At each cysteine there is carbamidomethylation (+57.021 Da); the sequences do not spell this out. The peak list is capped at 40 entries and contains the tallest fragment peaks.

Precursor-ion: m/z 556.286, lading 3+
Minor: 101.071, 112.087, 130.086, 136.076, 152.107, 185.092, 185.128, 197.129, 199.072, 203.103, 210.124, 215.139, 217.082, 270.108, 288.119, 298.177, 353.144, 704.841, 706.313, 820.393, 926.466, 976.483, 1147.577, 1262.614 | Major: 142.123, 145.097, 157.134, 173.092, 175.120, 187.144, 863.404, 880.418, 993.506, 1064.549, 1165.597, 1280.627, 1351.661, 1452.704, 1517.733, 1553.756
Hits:
1. ITTADTALGSEEFRR [firm]
Monoisotopic mass: 1665.8322 Da
Cleavages seen: 8 of 14
Measured neutral mass: 1665.836 Da
Order not fixed by the main ion series: L8-R14
Ion assignments: immonium R-NH3 (112.087), internal TA-CO (145.097), internal AL-CO (157.134), internal TA (173.092), y1 (175.120), internal TT-H2O (185.092), internal AL (185.128), a2 (187.144), b2-H2O (197.129), internal DT-H2O (199.072), internal TT (203.103), b2 (215.139), internal DT (217.082), internal TAD-H2O (270.108), internal TAD (288.119), b3-H2O (298.177), y7-NH3 (863.404), y8-NH3 (976.483), y8 (993.506), y9 (1064.549), y10-H2O (1147.577), y10 (1165.597), y11-H2O (1262.614), y11 (1280.627), y12 (1351.661), y13 (1452.704), y14 (1553.756)

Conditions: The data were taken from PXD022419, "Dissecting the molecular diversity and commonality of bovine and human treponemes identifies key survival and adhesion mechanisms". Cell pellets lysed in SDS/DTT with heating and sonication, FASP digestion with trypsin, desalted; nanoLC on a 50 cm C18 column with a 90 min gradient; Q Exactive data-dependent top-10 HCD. Conditions of this sample: material: cell pellet. Proteins were proteolysed with trypsin. Source instrument: Q Exactive.